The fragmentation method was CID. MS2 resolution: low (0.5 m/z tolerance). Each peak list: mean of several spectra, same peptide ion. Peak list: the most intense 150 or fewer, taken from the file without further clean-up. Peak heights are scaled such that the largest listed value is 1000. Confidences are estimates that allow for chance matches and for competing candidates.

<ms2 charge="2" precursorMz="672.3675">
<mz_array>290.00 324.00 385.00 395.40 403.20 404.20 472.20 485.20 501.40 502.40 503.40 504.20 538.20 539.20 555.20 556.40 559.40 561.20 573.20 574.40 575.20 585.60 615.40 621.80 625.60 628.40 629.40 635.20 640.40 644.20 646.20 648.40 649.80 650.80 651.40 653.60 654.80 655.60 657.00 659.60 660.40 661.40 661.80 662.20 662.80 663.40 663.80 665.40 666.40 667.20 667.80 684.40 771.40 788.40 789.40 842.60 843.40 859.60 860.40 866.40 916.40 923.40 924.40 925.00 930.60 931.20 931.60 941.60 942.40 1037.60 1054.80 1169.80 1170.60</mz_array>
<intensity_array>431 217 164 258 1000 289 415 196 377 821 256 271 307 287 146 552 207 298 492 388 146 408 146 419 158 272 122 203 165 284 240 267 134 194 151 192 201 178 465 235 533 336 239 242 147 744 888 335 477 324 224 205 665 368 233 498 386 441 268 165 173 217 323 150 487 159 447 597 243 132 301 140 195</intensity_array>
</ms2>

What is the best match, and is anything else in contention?
- TAAAVAAQSAVLDR | 99%

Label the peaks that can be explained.
y3+ = 403.20, prec-H2O++ = 663.80, y4+ = 502.40, b9+ = 771.40, b11+ = 941.60, b7+ = 556.40, y6+ = 660.40, b10+ = 842.60, y5+ = 573.20, y9+ = 930.60, y8+ = 859.60, y2+ = 290.00, y7+ = 788.40, b12+ = 1054.80, y3+ isotope = 404.20, y8+ isotope = 860.40, y4+ isotope = 503.40, b11+ isotope = 942.40, y7+ isotope = 789.40, b8+ = 684.40, b6+ = 485.20, b13+ = 1169.80, b12-NH3+ = 1037.60